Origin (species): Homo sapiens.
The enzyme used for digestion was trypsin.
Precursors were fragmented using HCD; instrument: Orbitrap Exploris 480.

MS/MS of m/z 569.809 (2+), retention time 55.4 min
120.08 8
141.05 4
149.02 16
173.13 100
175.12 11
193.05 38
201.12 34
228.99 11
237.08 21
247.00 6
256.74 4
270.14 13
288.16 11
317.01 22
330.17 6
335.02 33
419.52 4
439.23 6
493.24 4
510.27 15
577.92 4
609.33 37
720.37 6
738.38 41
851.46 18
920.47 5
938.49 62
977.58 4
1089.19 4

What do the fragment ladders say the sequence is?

The precursor at m/z 569.809 with charge 2+ has a neutral mass of 1137.603 Da.

Take water plus a proton (19.018) as the start and read the y series from the C-terminus:
y1 175.12: +156.10 = R
y3 439.23: +264.11 = possibly T + Y (order not shown)
y4 510.27: +71.04 = A
y5 609.33: +99.06 = V
y6 738.38: +129.05 = E
y7 851.46: +113.08 = L/I
y8 938.49: +87.03 = S
From the end of the y ladder to the whole peptide (MH+): 200.12 = possibly L/I + S, or T + V (order not shown)

In the b series, reading runs from the N-terminus and begins at a proton (1.007):
b2 201.12: +200.11 = possibly L/I + S, or T + V (order not shown)
b3 288.16: +87.04 = S

That gives <200.11>SLEVA<264.11>R; these steps do not settle the rest. L stands for leucine or isoleucine, which have the same mass.

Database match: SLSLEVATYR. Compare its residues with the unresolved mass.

200.11 Da is SL, whose residues add up to 200.116.
264.11 Da is TY, whose residues add up to 264.111.
Peptide mass: 1137.603 Da (calculated).

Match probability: 0.99
What each peak is: 175.12 (y1), 439.23 (y3), 510.27 (y4), 609.33 (y5), 738.38 (y6), 851.46 (y7), 938.49 (y8), 201.12 (b2), 288.16 (b3), 493.24 (y4-NH3), 720.37 (y6-H2O), 270.14 (b3-H2O), 173.13 (a2), 330.17 (internal SLE)